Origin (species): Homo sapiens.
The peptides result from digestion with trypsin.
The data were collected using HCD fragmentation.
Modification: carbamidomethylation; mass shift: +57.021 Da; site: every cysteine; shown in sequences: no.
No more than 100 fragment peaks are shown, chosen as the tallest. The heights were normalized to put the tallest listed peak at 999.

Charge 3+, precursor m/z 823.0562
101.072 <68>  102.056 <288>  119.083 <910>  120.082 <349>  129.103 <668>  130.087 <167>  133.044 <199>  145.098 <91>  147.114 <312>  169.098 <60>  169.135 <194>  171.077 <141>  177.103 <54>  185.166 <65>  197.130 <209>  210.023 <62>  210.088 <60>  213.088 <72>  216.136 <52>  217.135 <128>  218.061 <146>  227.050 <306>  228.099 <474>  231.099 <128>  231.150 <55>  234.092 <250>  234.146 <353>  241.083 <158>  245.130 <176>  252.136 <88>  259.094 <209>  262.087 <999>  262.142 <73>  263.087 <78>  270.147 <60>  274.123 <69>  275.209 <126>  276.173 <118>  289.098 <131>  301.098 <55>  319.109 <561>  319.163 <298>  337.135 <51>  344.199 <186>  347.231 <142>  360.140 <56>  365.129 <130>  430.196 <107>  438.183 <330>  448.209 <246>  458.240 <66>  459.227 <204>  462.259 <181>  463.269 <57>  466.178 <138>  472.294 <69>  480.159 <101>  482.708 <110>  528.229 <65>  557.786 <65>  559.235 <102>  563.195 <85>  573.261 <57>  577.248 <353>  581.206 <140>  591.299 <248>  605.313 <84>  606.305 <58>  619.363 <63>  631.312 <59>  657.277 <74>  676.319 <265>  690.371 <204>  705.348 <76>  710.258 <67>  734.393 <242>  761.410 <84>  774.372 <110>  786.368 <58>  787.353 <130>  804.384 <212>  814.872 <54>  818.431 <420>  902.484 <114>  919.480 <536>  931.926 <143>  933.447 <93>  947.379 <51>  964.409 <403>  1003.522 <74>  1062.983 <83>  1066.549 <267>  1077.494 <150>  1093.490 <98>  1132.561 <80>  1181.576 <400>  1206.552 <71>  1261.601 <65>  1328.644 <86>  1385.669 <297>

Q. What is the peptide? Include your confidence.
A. KFPVFN(deam)PATEEELCQVEEGDK
Confidence: 99%
Other contenders: none close

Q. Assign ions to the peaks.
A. 101.072 is Imm-Q, 102.056 is Imm-E, 120.082 is Imm-F, 129.103 is y1-H2O, 130.087 is y1-NH3, 133.044 is Imm-C(cam), 147.114 is y1, 252.136 is PAT-H2O internal, 262.142 is y2, 270.147 is PAT internal, 276.173 is b2, 319.163 is y3, 344.199 is FPV internal, 360.140 is TEE internal, 430.196 is y4-H2O, 448.209 is y4, 459.227 is PVFN(deam) internal, 472.294 is b4, 482.708 is y8 2+, 528.229 is PATEE internal, 557.786 is b10-H2O 2+, 559.235 is y5-H2O, 577.248 is y5, 619.363 is b5, 631.312 is b11 2+, 657.277 is PATEEE internal, 676.319 is y6, 734.393 is b6, 786.368 is y7-H2O, 787.353 is y7-NH3, 804.384 is y7, 902.484 is b8, 947.379 is y8-NH3, 964.409 is y8, 1003.522 is b9, 1077.494 is y9

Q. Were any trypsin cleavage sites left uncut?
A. 1, located after K1.

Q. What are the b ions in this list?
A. b2, b4, b5, b6, b8, b9 and b11.